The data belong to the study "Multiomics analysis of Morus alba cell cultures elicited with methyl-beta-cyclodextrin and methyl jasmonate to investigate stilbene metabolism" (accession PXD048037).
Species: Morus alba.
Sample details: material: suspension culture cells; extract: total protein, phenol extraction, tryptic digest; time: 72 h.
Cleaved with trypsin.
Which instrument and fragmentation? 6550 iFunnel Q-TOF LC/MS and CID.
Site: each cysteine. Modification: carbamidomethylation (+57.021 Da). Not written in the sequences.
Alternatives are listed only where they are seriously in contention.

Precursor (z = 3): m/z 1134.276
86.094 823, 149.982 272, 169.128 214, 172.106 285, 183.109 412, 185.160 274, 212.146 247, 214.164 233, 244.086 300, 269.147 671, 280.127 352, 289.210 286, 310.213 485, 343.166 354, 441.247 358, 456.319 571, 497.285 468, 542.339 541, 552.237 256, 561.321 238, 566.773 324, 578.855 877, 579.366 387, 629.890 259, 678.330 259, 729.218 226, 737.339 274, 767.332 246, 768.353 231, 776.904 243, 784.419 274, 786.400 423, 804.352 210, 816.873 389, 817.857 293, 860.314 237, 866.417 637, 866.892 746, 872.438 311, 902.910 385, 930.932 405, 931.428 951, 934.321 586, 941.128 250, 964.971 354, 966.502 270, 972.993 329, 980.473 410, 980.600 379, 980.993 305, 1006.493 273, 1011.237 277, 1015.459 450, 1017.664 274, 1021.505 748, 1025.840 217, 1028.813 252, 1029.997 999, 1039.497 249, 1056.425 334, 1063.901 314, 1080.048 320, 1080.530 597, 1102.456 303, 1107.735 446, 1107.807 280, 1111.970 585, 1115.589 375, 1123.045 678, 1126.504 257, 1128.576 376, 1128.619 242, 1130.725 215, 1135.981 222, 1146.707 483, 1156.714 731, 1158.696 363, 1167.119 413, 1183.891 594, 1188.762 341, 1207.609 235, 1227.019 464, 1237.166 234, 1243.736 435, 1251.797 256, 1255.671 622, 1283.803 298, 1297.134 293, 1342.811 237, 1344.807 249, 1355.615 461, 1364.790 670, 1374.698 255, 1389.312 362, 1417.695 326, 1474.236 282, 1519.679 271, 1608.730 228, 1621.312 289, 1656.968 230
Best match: IVNTLNEGQVPSQDVVEVVVSPPFVFLPLVK and a calcium ion in place of two protons (+37.947 Da), position not fixed by the fragments
Confidence: uncertain
Fragment assignments:
578.855	y10^2+
86.094	imm L/I
1156.714	y10
456.319	y4
1243.736	y11
1167.119	y21^2+
784.419	b7
1128.619	precursor-NH3^3+
1342.811	y12